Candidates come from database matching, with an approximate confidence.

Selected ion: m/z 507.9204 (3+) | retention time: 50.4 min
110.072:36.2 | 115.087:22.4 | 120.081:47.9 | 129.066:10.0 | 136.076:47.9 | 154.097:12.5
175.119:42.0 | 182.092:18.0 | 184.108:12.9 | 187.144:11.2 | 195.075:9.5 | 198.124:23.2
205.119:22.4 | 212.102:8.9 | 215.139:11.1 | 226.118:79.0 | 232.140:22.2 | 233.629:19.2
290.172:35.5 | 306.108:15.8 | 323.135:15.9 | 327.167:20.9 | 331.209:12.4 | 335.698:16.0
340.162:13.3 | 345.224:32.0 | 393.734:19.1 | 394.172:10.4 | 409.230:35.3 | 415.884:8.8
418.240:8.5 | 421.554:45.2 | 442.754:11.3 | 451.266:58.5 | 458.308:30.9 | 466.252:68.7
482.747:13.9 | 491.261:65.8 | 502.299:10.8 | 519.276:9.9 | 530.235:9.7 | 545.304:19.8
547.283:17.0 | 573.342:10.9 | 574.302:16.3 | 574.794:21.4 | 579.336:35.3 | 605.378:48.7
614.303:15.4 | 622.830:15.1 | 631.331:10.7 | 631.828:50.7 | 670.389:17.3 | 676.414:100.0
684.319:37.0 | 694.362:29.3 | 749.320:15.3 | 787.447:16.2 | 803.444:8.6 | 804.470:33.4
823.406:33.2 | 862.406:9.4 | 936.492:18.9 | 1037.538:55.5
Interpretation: AGMPQTLEDLGPHR
ID confidence: 99%
Bonds covered: 10 of 13
Protein's organism: Paracoccus denitrificans
Stretches of unproven order: A1-G2, P4-Q5, P12-H13
Peak assignments: imm H = 110.07 | b2 = 129.07 | y1 = 175.12 | y3++ = 205.12 | y4++ = 233.63 | y5++ = 290.17 | internal PQT = 327.17 | y3 = 409.23 | y11+++ = 421.55 | y4 = 466.25 | y9++ = 519.28 | y10-H2O++ = 574.30 | y10-NH3++ = 574.79 | y5 = 579.34 | y11++ = 631.83 | internal PQTLED = 684.32 | y6 = 694.36 | y7 = 823.41 | y8 = 936.49 | y9 = 1037.54
Another precursor seems to contribute: REEYGNIIVDVGR [z=3] - y2 = 232.14 | y3 = 331.21 | y5 = 545.30 | b6 = 749.32 | b7 = 862.41

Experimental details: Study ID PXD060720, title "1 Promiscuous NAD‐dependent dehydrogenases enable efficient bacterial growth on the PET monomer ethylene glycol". Sample: Paracoccus denitrificans SD1. The sample: material: cells. Peptides were generated by digestion with trypsin. The mass spectrometer used was Orbitrap Exploris 480, with HCD as the fragmentation method.